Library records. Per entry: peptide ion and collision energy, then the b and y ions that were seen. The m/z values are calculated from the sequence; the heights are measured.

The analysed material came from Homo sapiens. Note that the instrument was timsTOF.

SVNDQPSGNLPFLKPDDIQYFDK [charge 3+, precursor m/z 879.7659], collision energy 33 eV
Peak: 301.1506, Intensity: 14 <b3+>
Peak: 416.1776, Intensity: 62 <b4+>
Peak: 544.2361, Intensity: 46 <b5+>
Peak: 572.2715, Intensity: 8 <y4+>
Peak: 634.8115, Intensity: 23 <y10++>
Peak: 641.2889, Intensity: 11 <b6+>
Peak: 700.3301, Intensity: 11 <y5+>
Peak: 728.3210, Intensity: 12 <b7+>
Peak: 764.8878, Intensity: 14 <y12++>
Peak: 813.4141, Intensity: 18 <y6+>
Peak: 869.9562, Intensity: 19 <y14++>
Peak: 926.9776, Intensity: 11 <y15++>
Peak: 955.4883, Intensity: 19 <y16++>
Peak: 999.0044, Intensity: 21 <y17++>
Peak: 1012.4694, Intensity: 7 <b10+>
Peak: 1047.5308, Intensity: 100 <y18++>
Peak: 1109.5222, Intensity: 12 <b11+>
Peak: 1111.5601, Intensity: 22 <y19++>
Peak: 1140.5208, Intensity: 19 <y9+>
Peak: 1169.0735, Intensity: 12 <y20++>
Peak: 1226.0950, Intensity: 12 <y21++>
Peak: 1369.6747, Intensity: 8 <b13+>

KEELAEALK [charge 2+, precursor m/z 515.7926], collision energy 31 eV
Peak: 258.1448, Intensity: 14 <b2+>
Peak: 260.1969, Intensity: 15 <y2+>
Peak: 331.2340, Intensity: 19 <y3+>
Peak: 387.1874, Intensity: 19 <b3+>
Peak: 460.2766, Intensity: 46 <y4+>
Peak: 500.2715, Intensity: 12 <b4+>
Peak: 531.3137, Intensity: 35 <y5+>
Peak: 571.3086, Intensity: 16 <b5+>
Peak: 644.3978, Intensity: 18 <y6+>
Peak: 700.3512, Intensity: 13 <b6+>
Peak: 771.3883, Intensity: 48 <b7+>
Peak: 773.4404, Intensity: 57 <y7+>
Peak: 884.4724, Intensity: 24 <b8+>
Peak: 902.4829, Intensity: 100 <y8+>

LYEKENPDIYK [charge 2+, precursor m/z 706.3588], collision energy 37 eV
Peak: 310.1761, Intensity: 100 <y2+>
Peak: 406.1973, Intensity: 69 <b3+>
Peak: 423.2602, Intensity: 41 <y3+>
Peak: 538.2872, Intensity: 25 <y4+>
Peak: 635.3399, Intensity: 75 <y5+>
Peak: 663.3348, Intensity: 7 <b5+>
Peak: 749.3828, Intensity: 59 <y6+>
Peak: 777.3777, Intensity: 29 <b6+>
Peak: 878.4254, Intensity: 87 <y7+>
Peak: 989.4575, Intensity: 7 <b8+>
Peak: 1006.5204, Intensity: 59 <y8+>
Peak: 1102.5415, Intensity: 40 <b9+>
Peak: 1135.5630, Intensity: 51 <y9+>

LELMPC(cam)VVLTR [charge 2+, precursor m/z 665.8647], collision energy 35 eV
Peak: 243.1339, Intensity: 23 <b2+>
Peak: 356.2180, Intensity: 54 <b3+>
Peak: 488.3191, Intensity: 27 <y4+>
Peak: 587.3875, Intensity: 10 <y5+>
Peak: 747.4182, Intensity: 43 <y6+>
Peak: 844.4709, Intensity: 100 <y7+>
Peak: 942.4787, Intensity: 21 <b8+>
Peak: 975.5114, Intensity: 47 <y8+>
Peak: 1088.5955, Intensity: 5 <y9+>
Peak: 1217.6381, Intensity: 37 <y10+>

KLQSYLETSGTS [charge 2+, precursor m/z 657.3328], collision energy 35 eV
Peak: 207.0975, Intensity: 96 <y2+>
Peak: 370.2449, Intensity: 100 <b3+>
Peak: 457.2769, Intensity: 53 <b4+>
Peak: 620.3402, Intensity: 82 <b5+>
Peak: 694.3254, Intensity: 56 <y7+>
Peak: 733.4243, Intensity: 75 <b6+>
Peak: 862.4669, Intensity: 43 <b7+>
Peak: 963.5146, Intensity: 39 <b8+>
Peak: 1107.5681, Intensity: 46 <b10+>

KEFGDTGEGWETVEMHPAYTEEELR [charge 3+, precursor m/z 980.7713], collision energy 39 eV
Peak: 288.2030, Intensity: 49 <y2+>
Peak: 405.2133, Intensity: 96 <b3+>
Peak: 462.2347, Intensity: 48 <b4+>
Peak: 554.2695, Intensity: 61 <y9++>
Peak: 577.2617, Intensity: 66 <b5+>
Peak: 622.7990, Intensity: 94 <y10++>
Peak: 675.3308, Intensity: 18 <y5+>
Peak: 776.3785, Intensity: 69 <y6+>
Peak: 783.3414, Intensity: 65 <b14++>
Peak: 852.8985, Intensity: 63 <y14++>
Peak: 917.3911, Intensity: 100 <b16++>
Peak: 921.3948, Intensity: 25 <b9+>
Peak: 939.4418, Intensity: 11 <y7+>
Peak: 965.9174, Intensity: 75 <b17++>
Peak: 1038.9702, Intensity: 35 <y17++>
Peak: 1107.5317, Intensity: 61 <y9+>

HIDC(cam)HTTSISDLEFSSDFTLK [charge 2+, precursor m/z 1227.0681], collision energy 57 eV
Peak: 361.2445, Intensity: 76 <y3+>
Peak: 366.1772, Intensity: 89 <b3+>
Peak: 508.3130, Intensity: 58 <y4+>
Peak: 710.3719, Intensity: 19 <y6+>
Peak: 764.3145, Intensity: 50 <b6+>
Peak: 797.4039, Intensity: 100 <y7+>
Peak: 944.4724, Intensity: 39 <y8+>

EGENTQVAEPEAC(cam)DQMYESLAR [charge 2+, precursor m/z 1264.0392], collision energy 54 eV
Peak: 359.2401, Intensity: 37 <y3+>
Peak: 446.2722, Intensity: 67 <y4+>
Peak: 659.2631, Intensity: 33 <b6+>
Peak: 758.3315, Intensity: 57 <b7+>
Peak: 869.4186, Intensity: 49 <y7+>
Peak: 958.4113, Intensity: 99 <b9+>
Peak: 997.4772, Intensity: 32 <y8+>
Peak: 1255.5437, Intensity: 100 <b12+>

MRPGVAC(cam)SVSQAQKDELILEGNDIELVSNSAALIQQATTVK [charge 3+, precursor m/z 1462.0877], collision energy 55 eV
Peak: 347.2289, Intensity: 100 <y3+>
Peak: 612.3286, Intensity: 65 <b6+>
Peak: 775.4308, Intensity: 31 <y7+>
Peak: 872.9089, Intensity: 94 <b16++>
Peak: 888.5149, Intensity: 61 <y8+>
Peak: 1072.6361, Intensity: 39 <y10+>
Peak: 1250.1019, Intensity: 90 <b23++>

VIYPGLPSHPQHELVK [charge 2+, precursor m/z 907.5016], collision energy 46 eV
Peak: 359.2653, Intensity: 72 <y3+>
Peak: 376.2231, Intensity: 100 <b3+>
Peak: 530.2973, Intensity: 71 <b5+>
Peak: 643.3813, Intensity: 59 <b6+>
Peak: 753.4254, Intensity: 88 <y6+>
Peak: 827.4662, Intensity: 71 <b8+>
Peak: 850.4781, Intensity: 34 <y7+>
Peak: 964.5251, Intensity: 23 <b9+>
Peak: 987.5370, Intensity: 69 <y8+>
Peak: 1074.5691, Intensity: 12 <y9+>
Peak: 1171.6218, Intensity: 41 <y10+>
Peak: 1341.7274, Intensity: 74 <y12+>
Peak: 1438.7802, Intensity: 67 <y13+>
Peak: 1568.8220, Intensity: 33 <b14+>

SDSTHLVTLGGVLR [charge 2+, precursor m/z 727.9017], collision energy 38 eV
Peak: 444.2929, Intensity: 67 <y4+>
Peak: 501.3144, Intensity: 81 <y5+>
Peak: 614.3984, Intensity: 68 <y6+>
Peak: 641.2889, Intensity: 78 <b6+>
Peak: 715.4461, Intensity: 100 <y7+>
Peak: 740.3574, Intensity: 65 <b7+>
Peak: 814.5145, Intensity: 26 <y8+>
Peak: 841.4050, Intensity: 51 <b8+>
Peak: 927.5986, Intensity: 67 <y9+>
Peak: 1064.6575, Intensity: 21 <y10+>

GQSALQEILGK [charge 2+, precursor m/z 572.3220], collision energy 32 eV
Peak: 317.2183, Intensity: 47 <y3+>
Peak: 430.3024, Intensity: 45 <y4+>
Peak: 457.2405, Intensity: 43 <b5+>
Peak: 559.3450, Intensity: 55 <y5+>
Peak: 585.2991, Intensity: 100 <b6+>
Peak: 687.4036, Intensity: 56 <y6+>
Peak: 800.4876, Intensity: 56 <y7+>
Peak: 871.5247, Intensity: 7 <y8+>
Peak: 958.5568, Intensity: 60 <y9+>

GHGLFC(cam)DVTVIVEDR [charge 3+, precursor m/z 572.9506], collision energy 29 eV
Peak: 365.1932, Intensity: 100 <b4+>
Peak: 419.1885, Intensity: 73 <y3+>
Peak: 512.2616, Intensity: 58 <b5+>
Peak: 518.2569, Intensity: 87 <y4+>
Peak: 631.3409, Intensity: 80 <y5+>
Peak: 672.2922, Intensity: 66 <b6+>
Peak: 730.4094, Intensity: 92 <y6+>
Peak: 787.3192, Intensity: 90 <b7+>
Peak: 831.4570, Intensity: 33 <y7+>
Peak: 886.3876, Intensity: 76 <b8+>
Peak: 987.4353, Intensity: 71 <b9+>

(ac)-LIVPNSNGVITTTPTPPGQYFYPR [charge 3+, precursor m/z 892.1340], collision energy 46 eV
Peak: 661.8300, Intensity: 84 <y11++>
Peak: 666.3821, Intensity: 90 <b6+>
Peak: 813.4016, Intensity: 100 <y14++>
Peak: 837.4465, Intensity: 21 <b8+>
Peak: 919.4778, Intensity: 90 <y16++>
Peak: 936.5149, Intensity: 21 <b9+>
Peak: 1625.7959, Intensity: 24 <y14+>